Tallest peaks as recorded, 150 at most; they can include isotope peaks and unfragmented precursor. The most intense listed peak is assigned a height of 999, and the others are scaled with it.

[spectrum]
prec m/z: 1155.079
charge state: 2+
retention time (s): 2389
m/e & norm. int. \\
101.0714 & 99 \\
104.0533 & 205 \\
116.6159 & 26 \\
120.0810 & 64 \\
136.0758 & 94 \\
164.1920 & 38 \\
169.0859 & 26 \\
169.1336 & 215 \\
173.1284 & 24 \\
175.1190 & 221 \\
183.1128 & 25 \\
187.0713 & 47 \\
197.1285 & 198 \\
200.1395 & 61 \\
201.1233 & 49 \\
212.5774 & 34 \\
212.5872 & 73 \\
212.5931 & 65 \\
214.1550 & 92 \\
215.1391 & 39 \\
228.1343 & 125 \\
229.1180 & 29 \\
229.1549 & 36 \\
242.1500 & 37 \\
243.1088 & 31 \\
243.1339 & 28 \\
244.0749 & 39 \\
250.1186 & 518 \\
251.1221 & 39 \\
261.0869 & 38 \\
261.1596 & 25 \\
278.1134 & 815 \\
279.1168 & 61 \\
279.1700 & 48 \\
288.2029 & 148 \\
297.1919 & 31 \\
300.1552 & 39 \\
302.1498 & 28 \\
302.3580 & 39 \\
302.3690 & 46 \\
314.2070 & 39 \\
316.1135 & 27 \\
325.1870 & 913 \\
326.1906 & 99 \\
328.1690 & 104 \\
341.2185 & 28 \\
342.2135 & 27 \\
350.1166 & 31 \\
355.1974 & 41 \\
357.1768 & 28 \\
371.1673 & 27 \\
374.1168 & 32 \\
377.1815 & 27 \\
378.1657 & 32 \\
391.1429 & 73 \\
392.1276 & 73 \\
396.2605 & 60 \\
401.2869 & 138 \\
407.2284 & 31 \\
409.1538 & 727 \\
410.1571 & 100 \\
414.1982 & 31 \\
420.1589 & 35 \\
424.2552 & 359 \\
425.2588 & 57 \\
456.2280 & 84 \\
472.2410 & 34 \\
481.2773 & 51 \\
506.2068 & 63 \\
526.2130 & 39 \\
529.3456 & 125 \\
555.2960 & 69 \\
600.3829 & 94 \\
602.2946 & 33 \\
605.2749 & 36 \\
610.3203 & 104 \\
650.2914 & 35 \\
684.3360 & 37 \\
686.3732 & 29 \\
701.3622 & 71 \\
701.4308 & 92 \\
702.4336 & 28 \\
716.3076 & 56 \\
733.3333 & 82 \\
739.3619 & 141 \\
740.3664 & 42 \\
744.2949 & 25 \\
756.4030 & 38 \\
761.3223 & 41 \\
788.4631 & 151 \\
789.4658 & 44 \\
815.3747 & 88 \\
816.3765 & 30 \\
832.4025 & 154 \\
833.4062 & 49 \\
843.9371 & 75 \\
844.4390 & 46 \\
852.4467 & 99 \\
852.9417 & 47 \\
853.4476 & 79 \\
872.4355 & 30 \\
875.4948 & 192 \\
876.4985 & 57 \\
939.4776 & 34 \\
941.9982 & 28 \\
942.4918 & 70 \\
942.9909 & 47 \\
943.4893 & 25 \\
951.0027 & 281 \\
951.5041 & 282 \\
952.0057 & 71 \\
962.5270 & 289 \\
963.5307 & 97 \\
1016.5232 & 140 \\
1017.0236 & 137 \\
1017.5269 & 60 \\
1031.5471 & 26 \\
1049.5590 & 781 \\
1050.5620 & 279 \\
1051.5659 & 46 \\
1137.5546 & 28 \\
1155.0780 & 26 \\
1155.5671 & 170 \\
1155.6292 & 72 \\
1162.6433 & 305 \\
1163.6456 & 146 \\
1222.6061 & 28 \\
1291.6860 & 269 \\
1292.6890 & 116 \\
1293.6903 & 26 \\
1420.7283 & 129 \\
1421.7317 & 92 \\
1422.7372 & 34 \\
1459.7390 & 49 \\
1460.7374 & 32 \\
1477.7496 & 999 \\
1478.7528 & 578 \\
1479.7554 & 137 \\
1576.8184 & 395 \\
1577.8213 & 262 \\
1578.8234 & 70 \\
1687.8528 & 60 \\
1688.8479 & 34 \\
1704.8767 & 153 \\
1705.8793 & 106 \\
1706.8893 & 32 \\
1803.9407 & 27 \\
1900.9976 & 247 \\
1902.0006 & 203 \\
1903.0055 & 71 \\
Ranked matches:
- NYMPVQVGEEISSSSTAQIIR 0.99
Elemental formula: C98H161N27O35S | Share of listed intensity explained: 86% | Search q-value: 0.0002 | Precursor neutral mass: 2308.143 Da
Peak identities:
* 1477.75 = y14
* 325.19 = int. PVQ
* 278.11 = b2
* 1049.56 = y10
* 409.15 = b3
* 1478.75 = y14 13C
* 250.12 = a2
* 1576.82 = y15
* 424.26 = int. PVQV
* 1162.64 = y11
* 962.53 = y9
* 951.50 = y18++ 13C
* 951.00 = y18++
* 1050.56 = y10 13C
* 1291.69 = y12
* 1577.82 = y15 13C
* 1901.00 = y18
* 175.12 = y1
* 169.13 = int. PV-CO
* 104.05 = M immonium
* 1902.00 = y18 13C
* 197.13 = int. PV
* 875.49 = y8
* 832.40 = b7
* 1704.88 = y16
* 788.46 = y7
* 288.20 = y2
* 1163.65 = y11 13C
* 1016.52 = y19++
* 401.29 = y3
* 1017.02 = y19++ 13C
* 1479.76 = y14 13C2
* 1420.73 = y13
* 529.35 = y4
* 228.13 = int. VQ
* 1292.69 = y12 13C
* 1705.88 = y16 13C
* 328.17 = int. MPV
* 610.32 = int. PVQVGE
* 410.16 = b3 13C
* 326.19 = int. PVQ 13C
* 101.07 = Q immonium
* 963.53 = y9 13C
* 136.08 = Y immonium
* 600.38 = y5
* 214.16 = int. QI-CO
* 1421.73 = y13 13C
* 701.43 = y6
* 815.37 = b7-NH3
* 456.23 = int. MPVQ
* 733.33 = b6
* 843.94 = y16-H2O++
* 392.13 = b3-NH3
* 391.14 = b3-H2O
* 1903.01 = y18 13C2
* 952.01 = y18++ 13C2
* 1578.82 = y15 13C2
* 942.49 = y18-NH3++
* 506.21 = b4
* 200.14 = int. VQ-CO
* 279.12 = b2 13C
* 1017.53 = y19++ 13C2
* 1687.85 = y16-NH3
* 876.50 = y8 13C
* 425.26 = int. PVQV 13C
* 716.31 = b6-NH3
* 481.28 = int. PVQVG
* 833.41 = b7 13C
* 201.12 = int. IS
* 1459.74 = y14-H2O
* 942.99 = y18-NH3++ 13C
* 187.07 = int. GE
* 1051.57 = y10 13C2
* 844.44 = y16-H2O++ 13C
* 789.47 = y7 13C
* 251.12 = a2 13C
* 215.14 = int. EI-CO
* 261.09 = b2-NH3
* 242.15 = int. QI
* 605.27 = b5
* 1422.74 = y13 13C2
* 1688.85 = y16-NH3 13C
* 1706.89 = y16 13C2
* 1460.74 = y14-H2O 13C
* 414.20 = int. QVGE
* 816.38 = b7-NH3 13C
* 942.00 = y18-H2O++
* 243.13 = int. EI
* 702.43 = y6 13C
* 1803.94 = y17
* 316.11 = int. GEE
* 1155.08 = prec++
* 1031.55 = y10-H2O
* 1293.69 = y12 13C2
* 183.11 = int. IS-H2O
* 943.49 = y18-NH3++ 13C2
* 173.13 = int. IS-CO

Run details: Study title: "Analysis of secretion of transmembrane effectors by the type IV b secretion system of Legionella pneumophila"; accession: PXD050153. The specimen is from Legionella pneumophila. Digested with trypsin. Instrument: Q Exactive, HCD.